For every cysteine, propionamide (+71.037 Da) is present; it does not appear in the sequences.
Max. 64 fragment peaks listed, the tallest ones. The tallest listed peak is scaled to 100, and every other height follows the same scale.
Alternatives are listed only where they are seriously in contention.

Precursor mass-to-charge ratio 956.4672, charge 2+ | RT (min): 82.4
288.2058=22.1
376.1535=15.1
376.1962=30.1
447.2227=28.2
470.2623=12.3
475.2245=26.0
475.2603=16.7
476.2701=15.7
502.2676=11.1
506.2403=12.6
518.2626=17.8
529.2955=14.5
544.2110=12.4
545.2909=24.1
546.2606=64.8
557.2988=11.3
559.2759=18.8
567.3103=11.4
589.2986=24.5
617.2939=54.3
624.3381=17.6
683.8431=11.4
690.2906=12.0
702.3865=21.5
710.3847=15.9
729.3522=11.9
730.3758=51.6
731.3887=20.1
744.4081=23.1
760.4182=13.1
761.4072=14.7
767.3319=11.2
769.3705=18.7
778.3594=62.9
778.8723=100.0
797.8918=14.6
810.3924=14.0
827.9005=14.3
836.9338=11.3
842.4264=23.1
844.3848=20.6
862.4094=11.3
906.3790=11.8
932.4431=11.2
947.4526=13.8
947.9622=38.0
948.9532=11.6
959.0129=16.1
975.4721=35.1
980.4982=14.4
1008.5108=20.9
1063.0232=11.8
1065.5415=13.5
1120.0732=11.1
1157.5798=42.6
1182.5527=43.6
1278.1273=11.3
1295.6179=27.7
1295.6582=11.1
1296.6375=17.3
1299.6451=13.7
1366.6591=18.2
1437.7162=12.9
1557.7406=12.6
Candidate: YPDVAALSDGYWVVSNR (99%)
Modified residues: none
Molecular formula: C87H126N22O27
Theoretical neutral mass: 1910.9163 Da
Precursor mass error: +1.9 ppm
Explained intensity: 42%
Bond coverage: 9 of 16
Protein match: Tripeptidyl-peptidase 1 (TPP1, O14773)
Cleavage: one end was not made by the enzyme
Order not shown by the fragments: Y1-D3, S8-D9, G10-Y11, W12-V13, S15-R17
Fragment matches:
288.2058=22.1 none
376.1535=15.1 b3+
376.1962=30.1 y3+
447.2227=28.2 a4+
470.2623=12.3 none
475.2245=26.0 b4+
475.2603=16.7 y4+
476.2701=15.7 none
502.2676=11.1 none
506.2403=12.6 internal-GYWV
518.2626=17.8 a5+
529.2955=14.5 none
544.2110=12.4 none
545.2909=24.1 none
546.2606=64.8 b5+
557.2988=11.3 y5-NH3+
559.2759=18.8 none
567.3103=11.4 none
589.2986=24.5 a6+
617.2939=54.3 b6+
624.3381=17.6 none
683.8431=11.4 y12++
690.2906=12.0 none
702.3865=21.5 a7+
710.3847=15.9 none
729.3522=11.9 none
730.3758=51.6 b7+
731.3887=20.1 none
744.4081=23.1 none
760.4182=13.1 y6+
761.4072=14.7 none
767.3319=11.2 none
769.3705=18.7 none
778.3594=62.9 none
778.8723=100.0 none
797.8918=14.6 none
810.3924=14.0 none
827.9005=14.3 none
836.9338=11.3 none
842.4264=23.1 none
844.3848=20.6 none
862.4094=11.3 none
906.3790=11.8 none
932.4431=11.2 b9+
947.4526=13.8 precursor-H2O++
947.9622=38.0 precursor-NH3++
948.9532=11.6 none
959.0129=16.1 none
975.4721=35.1 none
980.4982=14.4 y8+
1008.5108=20.9 none
1063.0232=11.8 none
1065.5415=13.5 none
1120.0732=11.1 none
1157.5798=42.6 none
1182.5527=43.6 y10+
1278.1273=11.3 none
1295.6179=27.7 y11+
1295.6582=11.1 none
1296.6375=17.3 none
1299.6451=13.7 none
1366.6591=18.2 y12+
1437.7162=12.9 y13+
1557.7406=12.6 none

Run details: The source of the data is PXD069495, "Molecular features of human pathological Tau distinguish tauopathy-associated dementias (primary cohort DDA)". The sample originates from Homo sapiens. The proteins were cleaved with trypsin. MS/MS acquired on timsTOF Pro.